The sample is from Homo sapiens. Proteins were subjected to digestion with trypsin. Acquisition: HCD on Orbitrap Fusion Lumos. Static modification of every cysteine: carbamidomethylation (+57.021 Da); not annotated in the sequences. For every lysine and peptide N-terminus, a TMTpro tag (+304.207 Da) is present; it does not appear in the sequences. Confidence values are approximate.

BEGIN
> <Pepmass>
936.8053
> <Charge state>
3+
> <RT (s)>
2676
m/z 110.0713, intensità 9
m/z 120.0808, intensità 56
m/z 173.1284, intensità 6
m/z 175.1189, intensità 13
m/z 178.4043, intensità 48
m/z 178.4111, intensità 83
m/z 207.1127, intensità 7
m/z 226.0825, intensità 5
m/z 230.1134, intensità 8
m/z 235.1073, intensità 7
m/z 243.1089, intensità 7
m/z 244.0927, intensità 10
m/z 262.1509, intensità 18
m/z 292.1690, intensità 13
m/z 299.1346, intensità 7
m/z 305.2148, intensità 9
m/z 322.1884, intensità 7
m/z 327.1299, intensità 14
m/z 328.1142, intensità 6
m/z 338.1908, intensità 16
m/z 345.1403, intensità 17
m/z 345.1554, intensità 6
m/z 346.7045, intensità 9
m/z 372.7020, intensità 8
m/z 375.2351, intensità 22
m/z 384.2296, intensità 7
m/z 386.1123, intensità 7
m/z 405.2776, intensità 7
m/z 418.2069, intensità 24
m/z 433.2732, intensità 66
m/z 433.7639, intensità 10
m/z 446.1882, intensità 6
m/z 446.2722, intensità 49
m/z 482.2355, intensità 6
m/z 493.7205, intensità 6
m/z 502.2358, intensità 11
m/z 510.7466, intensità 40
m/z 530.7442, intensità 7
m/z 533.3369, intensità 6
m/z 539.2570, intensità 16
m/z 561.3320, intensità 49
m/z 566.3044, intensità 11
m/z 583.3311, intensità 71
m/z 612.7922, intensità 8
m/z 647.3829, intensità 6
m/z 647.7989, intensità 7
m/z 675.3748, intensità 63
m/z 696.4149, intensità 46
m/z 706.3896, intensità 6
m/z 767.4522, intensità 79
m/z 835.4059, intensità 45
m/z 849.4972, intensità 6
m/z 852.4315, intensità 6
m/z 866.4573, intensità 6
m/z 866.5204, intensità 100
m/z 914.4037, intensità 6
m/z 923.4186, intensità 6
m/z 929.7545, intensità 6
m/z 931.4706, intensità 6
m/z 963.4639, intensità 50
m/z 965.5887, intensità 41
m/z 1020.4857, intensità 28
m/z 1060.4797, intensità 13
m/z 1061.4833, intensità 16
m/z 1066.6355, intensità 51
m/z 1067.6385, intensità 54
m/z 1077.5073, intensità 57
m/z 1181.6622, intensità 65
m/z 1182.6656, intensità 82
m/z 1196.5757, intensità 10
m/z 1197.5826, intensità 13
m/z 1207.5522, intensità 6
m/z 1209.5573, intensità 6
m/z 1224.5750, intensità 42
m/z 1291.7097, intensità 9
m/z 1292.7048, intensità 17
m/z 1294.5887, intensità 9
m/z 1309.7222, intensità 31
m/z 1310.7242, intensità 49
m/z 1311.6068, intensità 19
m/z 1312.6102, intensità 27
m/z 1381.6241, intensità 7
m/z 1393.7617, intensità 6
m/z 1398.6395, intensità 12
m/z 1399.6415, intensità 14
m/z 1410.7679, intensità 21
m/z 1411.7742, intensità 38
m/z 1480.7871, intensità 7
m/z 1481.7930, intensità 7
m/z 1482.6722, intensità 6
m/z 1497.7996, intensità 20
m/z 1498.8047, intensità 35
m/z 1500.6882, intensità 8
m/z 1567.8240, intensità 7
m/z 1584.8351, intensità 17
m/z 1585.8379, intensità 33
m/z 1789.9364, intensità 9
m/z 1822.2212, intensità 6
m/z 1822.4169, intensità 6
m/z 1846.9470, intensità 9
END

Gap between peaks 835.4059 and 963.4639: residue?
gap=128.0580; residue=glutamine (Q); residue mass=128.0586

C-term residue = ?
Arginine, i.e. R.

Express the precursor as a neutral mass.
By the relation M = (m/z − 1.00728) × 3, M is 2807.394 Da.

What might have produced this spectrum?
QQNCQGGFSSTQDTVVALHALSR, very high

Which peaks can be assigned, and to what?
* 110.0713 = Imm-H
* 120.0808 = Imm-F
* 175.1189 = y1
* 207.1127 = int FS-28
* 230.1134 = int TQ
* 235.1073 = int FS
* 243.1089 = int QN
* 244.0927 = int QD
* 262.1509 = y2
* 292.1690 = y5^2
* 305.2148 = cleaved tag
* 322.1884 = int ALH
* 327.1299 = int TQD-18
* 345.1403 = int TQD
* 375.2351 = y3
* 384.2296 = y7^2
* 405.2776 = a1
* 433.2732 = b1
* 433.7639 = y8^2
* 446.1882 = int TQDT
* 446.2722 = y4
* 533.3369 = a2
* 561.3320 = b2
* 566.3044 = y5-17
* 583.3311 = y5
* 647.3829 = a3
* 675.3748 = b3
* 696.4149 = y6
* 767.4522 = y7
* 835.4059 = b4
* 849.4972 = y8-17
* 866.4573 = y16^2
* 866.5204 = y8
* 963.4639 = b5
* 965.5887 = y9
* 1020.4857 = b6
* 1060.4797 = b7-17
* 1061.4833 = b7-17 M+1
* 1066.6355 = y10
* 1067.6385 = y10 M+1
* 1077.5073 = b7
* 1181.6622 = y11
* 1182.6656 = y11 M+1
* 1196.5757 = a8
* 1197.5826 = a8 M+1
* 1207.5522 = b8-17
* 1224.5750 = b8
* 1291.7097 = y12-18
* 1292.7048 = y12-17
* 1294.5887 = b9-17
* 1309.7222 = y12
* 1310.7242 = y12 M+1
* 1311.6068 = b9
* 1312.6102 = b9 M+1
* 1381.6241 = b10-17
* 1398.6395 = b10
* 1399.6415 = b10 M+1
* 1410.7679 = y13
* 1480.7871 = y14-17
* 1481.7930 = y14-17 M+1
* 1482.6722 = b11-17
* 1497.7996 = y14
* 1498.8047 = y14 M+1
* 1584.8351 = y15

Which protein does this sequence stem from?
Alpha-2-macroglobulin (A2M, Q7SIH1, Bos taurus), residues 1278 to 1300.